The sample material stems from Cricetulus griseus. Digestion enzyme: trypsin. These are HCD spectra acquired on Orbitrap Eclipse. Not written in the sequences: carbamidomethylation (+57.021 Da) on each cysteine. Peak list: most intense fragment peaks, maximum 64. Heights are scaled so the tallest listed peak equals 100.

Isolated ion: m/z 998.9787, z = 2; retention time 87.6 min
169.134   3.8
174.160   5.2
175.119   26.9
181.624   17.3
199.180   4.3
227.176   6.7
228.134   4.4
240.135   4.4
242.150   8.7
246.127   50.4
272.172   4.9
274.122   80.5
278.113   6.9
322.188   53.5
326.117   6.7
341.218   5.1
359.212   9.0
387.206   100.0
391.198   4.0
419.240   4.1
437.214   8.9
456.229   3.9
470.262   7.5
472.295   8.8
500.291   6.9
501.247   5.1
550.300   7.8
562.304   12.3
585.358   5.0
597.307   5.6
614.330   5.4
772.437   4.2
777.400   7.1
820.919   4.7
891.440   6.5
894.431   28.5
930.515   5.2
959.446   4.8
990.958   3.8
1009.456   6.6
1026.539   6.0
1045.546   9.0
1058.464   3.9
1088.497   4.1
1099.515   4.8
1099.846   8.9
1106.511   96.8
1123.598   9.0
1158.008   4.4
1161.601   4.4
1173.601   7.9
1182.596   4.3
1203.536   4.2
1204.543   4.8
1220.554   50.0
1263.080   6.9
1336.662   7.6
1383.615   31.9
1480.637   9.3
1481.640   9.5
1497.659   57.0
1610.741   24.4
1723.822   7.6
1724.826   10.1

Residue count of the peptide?
16 residues.

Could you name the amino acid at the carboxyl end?
Arginine, i.e. R.

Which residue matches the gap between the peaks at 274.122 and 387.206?
Spacing 113.084 -> leucine or isoleucine (L/I), residue mass 113.084.

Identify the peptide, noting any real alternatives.
- CLLINYNPDSQELDFR	secure

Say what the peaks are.
- y(1), 175.119
- internal LL-CO, 199.180
- internal LL, 227.176
- internal IN, 228.134
- a(2), 246.127
- b(2), 274.122
- internal NY, 278.113
- y(2), 322.188
- internal LIN, 341.218
- a(3), 359.212
- b(3), 387.206
- internal INY, 391.198
- y(3), 437.214
- a(4), 472.295
- b(4), 500.291
- y(4), 550.300
- b(5)-NH3, 597.307
- b(5), 614.330
- b(6), 777.400
- b(7), 891.440
- y(7), 894.431
- y(8), 1009.456
- y(9)-H2O, 1088.497
- y(9), 1106.511
- y(10)-NH3, 1203.536
- y(10)-NH3 iso1, 1204.543
- y(10), 1220.554
- y(11), 1383.615
- y(12)-NH3, 1480.637
- y(12)-NH3 iso1, 1481.640
- y(12), 1497.659
- y(13), 1610.741
- y(14), 1723.822
- y(14) iso1, 1724.826

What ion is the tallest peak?
m/z 387.206 represents b(3), namely the first 3 residues (CLL), charge 1+.

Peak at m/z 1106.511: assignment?
The identity of the m/z 1106.511 peak is y(9): the last 9 residues (PDSQELDFR), charge 1+.

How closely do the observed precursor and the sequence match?
Compared with the calculated m/z (998.9753), the error amounts to +3.4 ppm.

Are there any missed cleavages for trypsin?
It has none.